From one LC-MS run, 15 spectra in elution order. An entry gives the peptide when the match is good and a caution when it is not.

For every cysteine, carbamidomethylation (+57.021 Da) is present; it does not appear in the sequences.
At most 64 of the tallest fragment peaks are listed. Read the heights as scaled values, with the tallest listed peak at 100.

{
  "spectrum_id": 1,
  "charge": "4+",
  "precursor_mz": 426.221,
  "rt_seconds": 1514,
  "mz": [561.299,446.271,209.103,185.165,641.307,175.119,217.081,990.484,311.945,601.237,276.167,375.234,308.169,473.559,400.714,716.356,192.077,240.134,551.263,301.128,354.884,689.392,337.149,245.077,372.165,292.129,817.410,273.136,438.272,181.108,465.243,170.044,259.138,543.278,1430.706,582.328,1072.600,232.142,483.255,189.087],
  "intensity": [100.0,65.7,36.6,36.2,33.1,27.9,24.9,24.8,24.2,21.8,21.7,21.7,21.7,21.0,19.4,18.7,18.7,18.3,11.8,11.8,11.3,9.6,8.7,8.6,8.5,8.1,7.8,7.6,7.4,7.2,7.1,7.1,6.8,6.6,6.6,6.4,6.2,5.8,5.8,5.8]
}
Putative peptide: IVAHYQGDEKN[Deamidated]AVTR, almost certain
Fragment annotation: y1 175.119; y2 276.167; y3 375.234; y4 446.271; y5 561.299; y6 689.392; y9 990.484; y11²⁺ 641.307; y12³⁺ 473.559; y2-NH3 259.138; y7-H2O²⁺ 400.714; y10-NH3²⁺ 551.263; a2 185.165; int. AH-CO 181.108; int. AH 209.103; int. DE-CO 217.081; int. DE 245.077; int. HY-CO 273.136; int. YQ 292.129; int. HY 301.128; int. VAH 308.169; int. AHY 372.165

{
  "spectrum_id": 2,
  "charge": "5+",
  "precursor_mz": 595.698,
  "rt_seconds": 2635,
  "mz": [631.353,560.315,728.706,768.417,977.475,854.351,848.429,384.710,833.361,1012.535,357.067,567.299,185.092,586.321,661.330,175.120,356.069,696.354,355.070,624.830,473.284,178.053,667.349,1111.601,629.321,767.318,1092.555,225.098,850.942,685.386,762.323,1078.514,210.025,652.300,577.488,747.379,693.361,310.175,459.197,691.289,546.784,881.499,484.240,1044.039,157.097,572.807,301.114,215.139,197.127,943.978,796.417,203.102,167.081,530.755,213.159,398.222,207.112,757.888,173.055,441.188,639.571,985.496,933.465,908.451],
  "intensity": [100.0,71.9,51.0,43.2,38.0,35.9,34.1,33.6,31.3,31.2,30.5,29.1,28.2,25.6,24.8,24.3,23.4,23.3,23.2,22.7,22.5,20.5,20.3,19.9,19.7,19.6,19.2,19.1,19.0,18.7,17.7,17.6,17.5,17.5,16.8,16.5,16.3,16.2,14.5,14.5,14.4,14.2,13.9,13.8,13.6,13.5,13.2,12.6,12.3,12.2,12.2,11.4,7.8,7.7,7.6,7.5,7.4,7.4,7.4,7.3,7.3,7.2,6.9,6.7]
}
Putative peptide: AGTTSFSHPSLADGKEHHVMIHASGLQR at M+3, almost certain
Fragment annotation: y1 175.120; y4 473.284; y5 560.315; y6 631.353; y7 768.417; y7²⁺ 384.710; y8 881.499; y9 1012.535; y10 1111.601; y11²⁺ 624.830; y12²⁺ 693.361; y13²⁺ 757.888; y15³⁺ 567.299; y17³⁺ 629.321; b7 652.300; int. SFSH 459.197; int. PSLAD 484.240

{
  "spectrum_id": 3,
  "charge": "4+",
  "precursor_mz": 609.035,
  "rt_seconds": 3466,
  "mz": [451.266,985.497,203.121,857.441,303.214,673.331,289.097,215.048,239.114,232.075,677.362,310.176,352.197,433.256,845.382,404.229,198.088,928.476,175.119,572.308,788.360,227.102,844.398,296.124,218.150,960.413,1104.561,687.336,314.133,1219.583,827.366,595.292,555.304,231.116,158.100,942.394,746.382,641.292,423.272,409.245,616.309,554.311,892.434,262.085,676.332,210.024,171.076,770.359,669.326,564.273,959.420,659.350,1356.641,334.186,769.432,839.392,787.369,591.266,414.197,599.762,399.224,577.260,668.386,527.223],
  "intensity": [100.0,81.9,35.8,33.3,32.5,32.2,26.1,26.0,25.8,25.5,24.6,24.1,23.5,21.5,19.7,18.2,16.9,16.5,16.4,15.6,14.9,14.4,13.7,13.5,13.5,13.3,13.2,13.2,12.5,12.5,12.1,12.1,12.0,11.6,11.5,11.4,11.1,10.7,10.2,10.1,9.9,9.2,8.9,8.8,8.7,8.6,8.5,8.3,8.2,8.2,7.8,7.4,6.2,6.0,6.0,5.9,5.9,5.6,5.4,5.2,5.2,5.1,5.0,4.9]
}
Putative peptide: MVTCSAPTDIHN[Deamidated]GFMTIHDKR at M+1, highly likely
Fragment annotation: y1 175.119; y2 303.214; y4 555.304; y5 668.386; y6 769.432; y9 1104.561; y10 1219.583; y11 1356.641; b2 231.116; a2 203.121

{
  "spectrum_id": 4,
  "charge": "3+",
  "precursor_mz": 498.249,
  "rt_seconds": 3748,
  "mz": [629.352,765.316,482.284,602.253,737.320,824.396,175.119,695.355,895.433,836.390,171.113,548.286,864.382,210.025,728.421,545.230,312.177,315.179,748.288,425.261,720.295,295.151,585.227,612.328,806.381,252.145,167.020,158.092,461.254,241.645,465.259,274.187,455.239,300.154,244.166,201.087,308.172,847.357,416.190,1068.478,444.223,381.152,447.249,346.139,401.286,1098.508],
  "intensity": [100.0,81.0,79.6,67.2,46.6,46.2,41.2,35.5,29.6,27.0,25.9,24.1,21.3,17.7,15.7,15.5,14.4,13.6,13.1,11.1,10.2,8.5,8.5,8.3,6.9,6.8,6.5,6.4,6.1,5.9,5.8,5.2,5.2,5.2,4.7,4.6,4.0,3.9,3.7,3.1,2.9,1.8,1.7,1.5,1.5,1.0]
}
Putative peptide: [Carbamyl]-DRTEGYVFGLHR, more likely than not
Fragment annotation: y1 175.119; y2 312.177; y3 425.261; y4 482.284; y4²⁺ 241.645; y5 629.352; y5²⁺ 315.179; y6 728.421; b3 416.190; b4 545.230; b5 602.253; b6 765.316; b7 864.382; b9 1068.478; y1-NH3 158.092; y2-NH3 295.151; y4-NH3 465.259; y5-NH3 612.328; b5-NH3 585.227; b6-NH3 748.288; b7-NH3 847.357; a6 737.320; a7 836.390; int. GL 171.113; int. GLH 308.172; int. RTEG 444.223; int. FGLH 455.239

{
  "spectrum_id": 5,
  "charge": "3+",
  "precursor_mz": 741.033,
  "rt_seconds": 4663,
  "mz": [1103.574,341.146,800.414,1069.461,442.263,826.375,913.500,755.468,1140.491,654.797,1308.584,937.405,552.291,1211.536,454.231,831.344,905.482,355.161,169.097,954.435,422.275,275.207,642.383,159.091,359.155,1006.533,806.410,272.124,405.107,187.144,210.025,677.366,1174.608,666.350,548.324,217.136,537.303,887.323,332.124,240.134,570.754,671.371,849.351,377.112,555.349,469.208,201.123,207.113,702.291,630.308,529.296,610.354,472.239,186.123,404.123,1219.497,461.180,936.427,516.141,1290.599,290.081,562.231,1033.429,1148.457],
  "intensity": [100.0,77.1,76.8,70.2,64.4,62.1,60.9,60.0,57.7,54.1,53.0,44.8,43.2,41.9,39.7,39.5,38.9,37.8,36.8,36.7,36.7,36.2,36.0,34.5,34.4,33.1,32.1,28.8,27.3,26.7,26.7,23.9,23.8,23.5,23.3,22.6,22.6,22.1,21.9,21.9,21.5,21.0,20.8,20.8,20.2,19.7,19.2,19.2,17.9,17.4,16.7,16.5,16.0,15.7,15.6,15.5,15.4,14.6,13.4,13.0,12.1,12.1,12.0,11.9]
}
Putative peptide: [Carbamyl]-DLSLKAELPAADQCEDFKK, highly likely
Fragment annotation: y2 275.207; y3 422.275; y4 537.303; y5 666.350; y6 826.375; y7 954.435; y8 1069.461; y9 1140.491; y9²⁺ 570.754; y10 1211.536; y11 1308.584; y11²⁺ 654.797; b2 272.124; b3 359.155; b4 472.239; b6 671.371; b7 800.414; b8 913.500; y7-H2O 936.427; y7-NH3 937.405; y7-NH3²⁺ 469.208; b3-H2O 341.146; b4-H2O 454.231; int. PA 169.097; int. LS 201.123; int. PAA 240.134; int. CE 290.081; int. PAAD 355.161; int. DQC 404.123; int. CED 405.107; int. LKAE 442.263

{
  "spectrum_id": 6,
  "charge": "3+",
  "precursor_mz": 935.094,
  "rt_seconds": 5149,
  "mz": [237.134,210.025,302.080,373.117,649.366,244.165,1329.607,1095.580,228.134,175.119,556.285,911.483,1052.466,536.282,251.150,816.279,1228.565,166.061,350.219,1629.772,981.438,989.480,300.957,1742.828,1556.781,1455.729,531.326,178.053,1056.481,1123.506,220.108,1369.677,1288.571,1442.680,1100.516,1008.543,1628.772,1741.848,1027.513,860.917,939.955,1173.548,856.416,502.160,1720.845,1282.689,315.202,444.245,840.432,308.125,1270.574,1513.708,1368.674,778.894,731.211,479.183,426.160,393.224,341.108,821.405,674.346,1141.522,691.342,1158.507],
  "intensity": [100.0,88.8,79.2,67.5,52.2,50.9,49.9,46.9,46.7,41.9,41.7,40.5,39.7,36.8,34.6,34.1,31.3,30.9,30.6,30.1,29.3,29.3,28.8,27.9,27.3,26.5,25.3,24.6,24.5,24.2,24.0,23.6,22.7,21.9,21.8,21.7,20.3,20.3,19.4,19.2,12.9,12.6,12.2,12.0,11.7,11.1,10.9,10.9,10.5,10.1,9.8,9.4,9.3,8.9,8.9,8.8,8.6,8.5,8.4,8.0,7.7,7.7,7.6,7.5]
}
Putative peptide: VQNDFSDEFYTSSWSYAKDEVKR at M+2, more likely than not; VQN[Deamidated]DFSDEFYTSSWSYAKDEVKR at M+1, less likely
The 1 Da shift has two readings: isotope or deamidation.
Fragment annotation for the leading candidate: y1 175.119; y4 531.326; y8 1008.543; y9 1095.580; y11 1368.674; y12 1455.729; y13 1556.781; y13²⁺ 778.894; b2 228.134; y16-H2O²⁺ 989.480; y11+i 1369.677

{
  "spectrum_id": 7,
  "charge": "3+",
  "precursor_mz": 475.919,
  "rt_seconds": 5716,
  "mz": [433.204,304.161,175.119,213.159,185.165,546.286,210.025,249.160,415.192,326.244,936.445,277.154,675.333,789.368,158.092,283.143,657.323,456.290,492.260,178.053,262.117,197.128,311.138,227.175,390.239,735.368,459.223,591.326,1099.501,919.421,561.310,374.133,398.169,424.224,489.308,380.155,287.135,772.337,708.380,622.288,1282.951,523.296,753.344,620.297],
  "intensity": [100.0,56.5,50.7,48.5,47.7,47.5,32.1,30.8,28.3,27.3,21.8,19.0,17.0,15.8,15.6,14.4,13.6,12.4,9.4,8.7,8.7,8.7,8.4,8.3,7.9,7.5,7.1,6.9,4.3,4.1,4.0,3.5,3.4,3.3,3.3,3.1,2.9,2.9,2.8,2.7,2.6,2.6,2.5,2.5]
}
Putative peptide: VLLYFNEIEER at M+1, almost certain
Fragment annotation: y1 175.119; y2 304.161; y3 433.204; y4 546.286; y5 675.333; y6 789.368; y7 936.445; y8 1099.501; b2 213.159; b3 326.244; b4 489.308; y1-NH3 158.092; y2-NH3 287.135; y3-H2O 415.192; y5-H2O 657.323; y6-NH3 772.337; y7-NH3 919.421; a2 185.165; int. LL 227.175; int. LY-CO 249.160; int. FN 262.117; int. LY 277.154; int. YF-CO 283.143; int. YF 311.138; int. LLY 390.239; int. LYF 424.224

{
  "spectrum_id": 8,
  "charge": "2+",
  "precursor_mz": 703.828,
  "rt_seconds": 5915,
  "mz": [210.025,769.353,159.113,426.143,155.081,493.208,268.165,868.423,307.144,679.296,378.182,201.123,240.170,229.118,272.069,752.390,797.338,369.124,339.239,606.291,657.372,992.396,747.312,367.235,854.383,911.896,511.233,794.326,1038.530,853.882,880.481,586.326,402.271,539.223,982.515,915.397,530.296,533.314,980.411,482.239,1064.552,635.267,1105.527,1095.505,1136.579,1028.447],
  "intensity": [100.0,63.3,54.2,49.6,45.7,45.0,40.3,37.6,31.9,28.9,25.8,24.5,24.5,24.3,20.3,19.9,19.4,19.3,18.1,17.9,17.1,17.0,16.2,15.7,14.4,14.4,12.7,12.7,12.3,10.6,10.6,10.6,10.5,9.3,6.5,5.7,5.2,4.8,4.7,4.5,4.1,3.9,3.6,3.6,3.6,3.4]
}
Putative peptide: CQ[Ammonia-loss]PGLVYIDACK, more likely than not
Fragment annotation: y2 307.144; y3 378.182; y4 493.208; y5 606.291; y6 769.353; y7 868.423; y9 1038.530; b2 272.069; b3 369.124; b4 426.143; b5 539.223; a5 511.233; int. PGL 268.165; int. PGLV 367.235; int. PGLVY 530.296

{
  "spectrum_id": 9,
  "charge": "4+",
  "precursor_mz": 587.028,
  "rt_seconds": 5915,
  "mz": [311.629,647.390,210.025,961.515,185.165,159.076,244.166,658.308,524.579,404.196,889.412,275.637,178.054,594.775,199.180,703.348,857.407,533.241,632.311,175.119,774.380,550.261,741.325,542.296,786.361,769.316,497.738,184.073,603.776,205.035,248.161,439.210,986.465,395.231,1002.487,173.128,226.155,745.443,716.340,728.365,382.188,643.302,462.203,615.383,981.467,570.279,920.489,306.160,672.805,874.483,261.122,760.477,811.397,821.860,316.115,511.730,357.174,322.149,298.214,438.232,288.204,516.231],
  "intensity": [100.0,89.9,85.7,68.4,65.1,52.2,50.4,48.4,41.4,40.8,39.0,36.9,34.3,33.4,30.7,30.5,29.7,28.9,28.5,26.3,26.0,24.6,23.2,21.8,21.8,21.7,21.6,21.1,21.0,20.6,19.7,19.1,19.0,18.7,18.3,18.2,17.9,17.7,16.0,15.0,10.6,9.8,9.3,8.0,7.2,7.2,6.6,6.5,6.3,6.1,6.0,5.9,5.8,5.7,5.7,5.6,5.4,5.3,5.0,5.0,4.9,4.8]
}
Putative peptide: NIQLDFPGVPSHLDAAVECPK with a calcium ion in place of two protons (+37.947 Da); the site is not settled, highly likely
Fragment annotation: y2 244.166; y3 404.196; y4 533.241; y5 632.311; y6 703.348; y7 774.380; y8 889.412; y9 1002.487; y10²⁺ 570.279; b6 769.316; b14²⁺ 786.361; b16²⁺ 857.407; y2-H2O 226.155; y18-H2O²⁺ 986.465; a6 741.325; int. PSH 322.149; int. DAAV 357.174; int. PGVPS 438.232; int. PSHLD 550.261

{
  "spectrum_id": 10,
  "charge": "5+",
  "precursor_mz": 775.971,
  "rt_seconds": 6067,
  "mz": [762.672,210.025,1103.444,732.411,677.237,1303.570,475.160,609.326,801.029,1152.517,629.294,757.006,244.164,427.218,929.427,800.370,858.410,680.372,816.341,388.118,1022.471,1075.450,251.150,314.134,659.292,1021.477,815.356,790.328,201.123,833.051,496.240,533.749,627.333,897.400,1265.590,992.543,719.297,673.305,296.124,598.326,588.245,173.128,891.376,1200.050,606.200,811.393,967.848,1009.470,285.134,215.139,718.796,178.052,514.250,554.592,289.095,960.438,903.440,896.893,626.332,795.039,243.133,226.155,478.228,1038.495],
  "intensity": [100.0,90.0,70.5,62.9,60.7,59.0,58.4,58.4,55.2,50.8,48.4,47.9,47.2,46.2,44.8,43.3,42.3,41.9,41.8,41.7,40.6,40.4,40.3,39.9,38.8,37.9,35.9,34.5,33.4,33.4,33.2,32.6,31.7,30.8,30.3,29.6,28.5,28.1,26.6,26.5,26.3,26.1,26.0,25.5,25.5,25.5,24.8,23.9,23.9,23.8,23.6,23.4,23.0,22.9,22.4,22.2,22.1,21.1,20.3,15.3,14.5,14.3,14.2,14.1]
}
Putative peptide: CLRPCEIHTFDAEYHLQDLPLIMYMEHGEKK at M+2, highly likely
Fragment annotation: y5 598.326; y6³⁺ 243.133; y7 858.410; y8 1021.477; y9 1152.517; y10 1265.590; b6 816.341; b7 929.427; b8²⁺ 533.749; b13²⁺ 815.356; b14²⁺ 896.893; b18³⁺ 762.672; b19²⁺ 1200.050; b19³⁺ 800.370; b14²⁺+i 897.400

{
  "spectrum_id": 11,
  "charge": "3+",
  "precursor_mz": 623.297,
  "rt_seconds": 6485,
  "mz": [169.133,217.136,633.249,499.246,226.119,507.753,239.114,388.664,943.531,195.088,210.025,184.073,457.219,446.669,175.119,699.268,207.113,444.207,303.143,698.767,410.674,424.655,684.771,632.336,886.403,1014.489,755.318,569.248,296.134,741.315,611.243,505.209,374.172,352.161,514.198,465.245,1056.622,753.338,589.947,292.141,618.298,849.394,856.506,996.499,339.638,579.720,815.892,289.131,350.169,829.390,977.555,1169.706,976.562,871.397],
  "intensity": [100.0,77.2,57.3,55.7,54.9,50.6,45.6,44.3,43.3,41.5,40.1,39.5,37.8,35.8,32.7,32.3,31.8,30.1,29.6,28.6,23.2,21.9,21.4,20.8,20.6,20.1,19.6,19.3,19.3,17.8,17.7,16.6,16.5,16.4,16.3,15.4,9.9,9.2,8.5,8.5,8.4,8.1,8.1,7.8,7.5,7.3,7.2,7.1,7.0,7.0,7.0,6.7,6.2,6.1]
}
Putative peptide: THGICVADPFEMIVLK with a calcium ion in place of two protons (+37.947 Da) (unlocalised), about even
Fragment annotation: y8 1014.489; y8²⁺ 507.753; b2 239.114; b3 296.134; b5 569.248; b11²⁺ 633.249; b12²⁺ 698.767; b13²⁺ 755.318; y8-H2O 996.499; y8-NH3²⁺ 499.246; b12²⁺+i 699.268

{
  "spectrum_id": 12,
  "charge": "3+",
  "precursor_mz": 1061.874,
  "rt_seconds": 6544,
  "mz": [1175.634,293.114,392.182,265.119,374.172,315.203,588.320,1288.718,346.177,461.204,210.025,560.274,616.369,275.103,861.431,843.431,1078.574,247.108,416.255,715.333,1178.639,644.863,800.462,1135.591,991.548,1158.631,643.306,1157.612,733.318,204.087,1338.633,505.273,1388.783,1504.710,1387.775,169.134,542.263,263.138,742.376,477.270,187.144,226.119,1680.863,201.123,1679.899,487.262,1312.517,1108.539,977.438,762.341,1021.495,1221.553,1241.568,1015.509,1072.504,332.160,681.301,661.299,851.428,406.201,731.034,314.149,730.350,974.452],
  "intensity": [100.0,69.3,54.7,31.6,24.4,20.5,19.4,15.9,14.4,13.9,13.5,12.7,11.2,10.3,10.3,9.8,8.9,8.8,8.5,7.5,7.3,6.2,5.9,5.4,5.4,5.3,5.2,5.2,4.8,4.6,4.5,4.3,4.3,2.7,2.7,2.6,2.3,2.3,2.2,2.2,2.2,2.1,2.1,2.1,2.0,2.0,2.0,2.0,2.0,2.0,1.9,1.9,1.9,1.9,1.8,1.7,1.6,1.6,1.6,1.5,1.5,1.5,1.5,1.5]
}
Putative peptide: no peptide assigned

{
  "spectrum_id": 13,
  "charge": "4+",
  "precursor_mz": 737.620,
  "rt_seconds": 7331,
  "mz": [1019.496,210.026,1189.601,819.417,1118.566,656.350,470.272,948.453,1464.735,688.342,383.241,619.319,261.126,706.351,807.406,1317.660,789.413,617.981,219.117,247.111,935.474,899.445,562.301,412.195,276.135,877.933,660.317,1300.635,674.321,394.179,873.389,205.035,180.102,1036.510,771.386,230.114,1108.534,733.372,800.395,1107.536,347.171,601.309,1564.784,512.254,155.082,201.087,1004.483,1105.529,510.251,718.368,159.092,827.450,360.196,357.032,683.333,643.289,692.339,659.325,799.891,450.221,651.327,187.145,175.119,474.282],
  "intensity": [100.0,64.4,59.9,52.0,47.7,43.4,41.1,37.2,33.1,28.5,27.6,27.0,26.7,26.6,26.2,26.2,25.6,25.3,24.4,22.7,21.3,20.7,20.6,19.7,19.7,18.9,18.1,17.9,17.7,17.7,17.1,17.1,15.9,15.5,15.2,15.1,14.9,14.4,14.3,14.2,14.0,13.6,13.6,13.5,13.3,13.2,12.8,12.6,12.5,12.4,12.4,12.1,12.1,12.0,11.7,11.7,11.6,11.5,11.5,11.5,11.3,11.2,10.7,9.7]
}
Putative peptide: KVGGGYGSTQSTIM[Oxidation]VFQAVAEYWSHVK at M+1, almost certain
Fragment annotation: y3 383.241; y4 470.272; y5 656.350; y6 819.417; y7 948.453; y8 1019.496; y8²⁺ 510.251; y9 1118.566; y10 1189.601; y11 1317.660; y11²⁺ 659.325; y12 1464.735; b6 562.301; b7 619.319; b8 706.351; b9 807.406; b10 935.474; b14²⁺ 692.339; y11-NH3 1300.635; b7-H2O 601.309; b8-H2O 688.342; b11-H2O 1004.483; b12-H2O 1105.529; b14-H2O²⁺ 683.333; int. AE 201.087; int. M[Oxidation]V-CO 219.117; int. TQ 230.114; int. M[Oxidation]V 247.111; int. IM[Oxidation] 261.126; int. FQ 276.135; int. FQA 347.171; int. IM[Oxidation]V 360.196; int. M[Oxidation]VF 394.179; imm W 159.092

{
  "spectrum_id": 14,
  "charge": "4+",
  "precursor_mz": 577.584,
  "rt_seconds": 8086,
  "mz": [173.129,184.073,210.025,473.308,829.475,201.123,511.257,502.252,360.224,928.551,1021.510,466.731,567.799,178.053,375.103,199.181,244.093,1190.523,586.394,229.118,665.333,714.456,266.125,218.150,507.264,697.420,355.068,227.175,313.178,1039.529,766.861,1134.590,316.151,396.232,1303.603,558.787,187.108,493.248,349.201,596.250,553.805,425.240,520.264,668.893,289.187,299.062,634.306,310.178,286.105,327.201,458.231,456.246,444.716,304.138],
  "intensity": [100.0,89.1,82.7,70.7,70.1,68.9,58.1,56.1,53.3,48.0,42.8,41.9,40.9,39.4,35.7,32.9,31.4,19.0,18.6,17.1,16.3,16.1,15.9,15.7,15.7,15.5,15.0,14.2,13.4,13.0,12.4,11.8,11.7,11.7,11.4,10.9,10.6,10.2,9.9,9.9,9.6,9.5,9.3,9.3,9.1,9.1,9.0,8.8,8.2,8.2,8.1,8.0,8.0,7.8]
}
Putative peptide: HQLQTGTTTAILIVDQIIAAAK at M+1, almost certain
Fragment annotation: y2 218.150; y3 289.187; y4 360.224; y5 473.308; y6 586.394; y7 714.456; y8 829.475; y9 928.551; b2 266.125; b4 507.264; b6 665.333; b10 1039.529; b10²⁺ 520.264; y2-NH3 201.123; y7-NH3 697.420; b10-H2O 1021.510; b10-H2O²⁺ 511.257; b11-H2O 1134.590; b11-H2O²⁺ 567.799; int. IL-CO 199.181; int. IL 227.175; int. DQ 244.093; int. IAAA 327.201; int. IVDQ 456.246

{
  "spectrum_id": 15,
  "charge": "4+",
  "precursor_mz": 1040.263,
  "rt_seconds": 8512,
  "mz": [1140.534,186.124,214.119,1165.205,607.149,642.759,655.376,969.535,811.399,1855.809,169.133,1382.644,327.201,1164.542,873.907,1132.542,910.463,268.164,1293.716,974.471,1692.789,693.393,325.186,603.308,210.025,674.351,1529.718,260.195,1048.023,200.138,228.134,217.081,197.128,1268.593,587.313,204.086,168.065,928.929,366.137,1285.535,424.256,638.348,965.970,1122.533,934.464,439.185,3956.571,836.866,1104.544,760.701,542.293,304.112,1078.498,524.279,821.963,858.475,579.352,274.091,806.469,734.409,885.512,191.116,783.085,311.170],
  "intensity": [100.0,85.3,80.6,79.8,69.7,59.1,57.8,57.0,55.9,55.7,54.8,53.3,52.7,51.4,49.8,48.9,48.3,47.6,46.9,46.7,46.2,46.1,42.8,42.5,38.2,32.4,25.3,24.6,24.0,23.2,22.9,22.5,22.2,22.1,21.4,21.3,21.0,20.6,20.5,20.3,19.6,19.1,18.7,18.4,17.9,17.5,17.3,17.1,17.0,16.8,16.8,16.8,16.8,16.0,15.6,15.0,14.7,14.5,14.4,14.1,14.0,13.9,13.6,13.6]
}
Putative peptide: NVITNIGSAYNPSTGVFAAPVAGVYYFNFFYHAGGNEVK at M+2, highly likely; NVITNIGSAYN[Deamidated]PSTGVFAAPVAGVYYFNFFYHAGGNEVK at M+1, less likely
The 1 Da shift has two readings: isotope or deamidation.
Fragment annotation for the leading candidate: y6 603.308; y7 674.351; y8 811.399; y9 974.471; y11 1268.593; y12 1382.644; y13 1529.718; y14 1692.789; b2 214.119; b3 327.201; b5 542.293; b6 655.376; b5-H2O 524.279; b6-NH3 638.348; a2 186.124; int. VAG 228.134; int. APV 268.164; int. PVAG 325.186; int. PVAGV 424.256; int. PVAGVY 587.313

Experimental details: Sampled organism(s): Salmo salar. Atlantic salmon were fed a fishmeal control diet or diets with soybean meal and/or Candida utilis yeast to study distal intestine responses and plasma proteome changes. Plasma from four fish per diet (fishmeal, soybean meal, soybean meal plus 200 g/kg C. utilis, fishmeal plus 200 g/kg C. utilis) was sampled after 30 days of feeding and analysed by label-free proteomics. Proteins were digested with trypsin. The peptides were measured on Q Exactive.